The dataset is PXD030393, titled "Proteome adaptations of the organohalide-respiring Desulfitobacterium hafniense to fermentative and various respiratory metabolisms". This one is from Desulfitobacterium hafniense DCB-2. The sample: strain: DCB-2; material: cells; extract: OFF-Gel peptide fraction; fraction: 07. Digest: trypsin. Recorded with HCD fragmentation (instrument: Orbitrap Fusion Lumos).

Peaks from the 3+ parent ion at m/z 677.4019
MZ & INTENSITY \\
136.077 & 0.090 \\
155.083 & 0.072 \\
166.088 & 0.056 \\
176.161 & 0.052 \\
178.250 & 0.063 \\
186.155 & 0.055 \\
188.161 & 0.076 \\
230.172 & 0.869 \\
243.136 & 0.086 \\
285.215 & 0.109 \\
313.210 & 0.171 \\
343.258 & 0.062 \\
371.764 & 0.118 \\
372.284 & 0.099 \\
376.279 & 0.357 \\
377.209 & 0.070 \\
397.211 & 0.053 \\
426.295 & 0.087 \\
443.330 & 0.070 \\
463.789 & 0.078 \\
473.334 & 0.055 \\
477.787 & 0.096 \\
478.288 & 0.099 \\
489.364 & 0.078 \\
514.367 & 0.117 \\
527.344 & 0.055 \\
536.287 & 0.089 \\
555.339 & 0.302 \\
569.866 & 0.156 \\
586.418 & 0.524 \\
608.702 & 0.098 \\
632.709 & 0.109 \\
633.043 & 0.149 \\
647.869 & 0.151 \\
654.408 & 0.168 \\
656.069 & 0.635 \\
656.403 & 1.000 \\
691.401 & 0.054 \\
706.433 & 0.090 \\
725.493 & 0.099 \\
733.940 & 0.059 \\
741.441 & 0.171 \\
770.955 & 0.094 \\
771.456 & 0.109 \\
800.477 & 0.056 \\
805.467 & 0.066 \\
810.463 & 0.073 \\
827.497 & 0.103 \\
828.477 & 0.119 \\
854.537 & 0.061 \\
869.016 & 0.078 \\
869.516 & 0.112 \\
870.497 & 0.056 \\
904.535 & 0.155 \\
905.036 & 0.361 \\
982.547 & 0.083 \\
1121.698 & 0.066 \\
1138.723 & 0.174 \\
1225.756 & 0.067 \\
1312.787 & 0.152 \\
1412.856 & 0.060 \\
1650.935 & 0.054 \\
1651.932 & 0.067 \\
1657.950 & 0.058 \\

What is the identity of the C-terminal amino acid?
Lysine, K.

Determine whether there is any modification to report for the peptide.
Yes, modified as follows: a TMT 6/10/11-plex tag on the N-terminus, oxidation on M1 and a TMT 6/10/11-plex tag on K14.

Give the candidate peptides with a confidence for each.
{"(+229.16)-M(+15.99)LEVSSPGLERPLK(+229.16)": 0.99}

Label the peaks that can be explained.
{"whole tag": 230.172, "y4^2": 371.764, "y1": 376.279, "b1": 377.209, "internal-PGLE": 397.211, "b2-64": 426.295, "y2": 489.364, "b3-64": 555.339, "y8^2": 569.866, "y3": 586.418, "b4-64": 654.408, "precursor-64^3": 656.069, "precursor-64^3 M+1": 656.403, "y11^2": 706.433, "y4-17": 725.493, "b5-64": 741.441, "y12^2": 770.955, "y12^2 M+1": 771.456, "y13^2": 827.497, "b6-64": 828.477, "y5-17": 854.537, "b8-64": 982.547, "y8-17": 1121.698, "y8": 1138.723, "y9": 1225.756, "y10": 1312.787}

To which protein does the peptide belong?
Ribosome maturation factor RimP (rimP, B8FR10), residues 75 to 88.

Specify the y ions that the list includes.
y1, y2, y3, y4, y8, y9, y10, y11, y12 and y13.

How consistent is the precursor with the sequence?
The m/z should be 677.3955 in theory, so the error is +9.4 ppm.